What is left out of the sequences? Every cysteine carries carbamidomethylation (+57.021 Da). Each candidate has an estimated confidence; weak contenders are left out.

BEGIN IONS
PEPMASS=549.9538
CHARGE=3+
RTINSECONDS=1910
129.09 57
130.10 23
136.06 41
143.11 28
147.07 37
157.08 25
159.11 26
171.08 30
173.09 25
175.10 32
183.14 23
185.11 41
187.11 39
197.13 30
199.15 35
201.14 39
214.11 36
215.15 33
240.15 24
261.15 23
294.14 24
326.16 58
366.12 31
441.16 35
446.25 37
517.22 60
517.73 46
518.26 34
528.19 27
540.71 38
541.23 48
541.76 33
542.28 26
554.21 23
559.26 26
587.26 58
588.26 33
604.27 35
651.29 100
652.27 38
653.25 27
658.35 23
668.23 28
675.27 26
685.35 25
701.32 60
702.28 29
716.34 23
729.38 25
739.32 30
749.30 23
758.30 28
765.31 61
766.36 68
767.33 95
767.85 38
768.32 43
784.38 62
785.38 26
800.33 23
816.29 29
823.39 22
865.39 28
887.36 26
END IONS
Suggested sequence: QKELEGVVNPIM[+15.9949]M[+15.9949]K
Confidence in the match: 0.99
Mods: oxidation on M12 and oxidation on M13
Molecular formula: C70H122N18O23S2
Calculated monoisotopic mass: 1646.8372 Da
Error: +1.5 ppm
Cleavages seen: 8 of 13
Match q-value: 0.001
Order not shown by the fragments: Q1-G6
Interpreted peaks: 147.07 [y1+], 294.14 [y2+], 441.16 [y3+], 554.21 [y4+], 651.29 [y5+], 765.31 [y6+], 685.35 [b6+], 784.38 [b7+], 604.27 [b11++], 240.15 [b2-NH3+], 668.23 [b6-NH3+], 129.09 [y1-H2O+ or b2++], 652.27 [y5+ 13C], 785.38 [b7+ 13C]

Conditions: Protease: trypsin. The spectra were recorded on Orbitrap Fusion. Expect fragment mass errors of up to 0.5 m/z.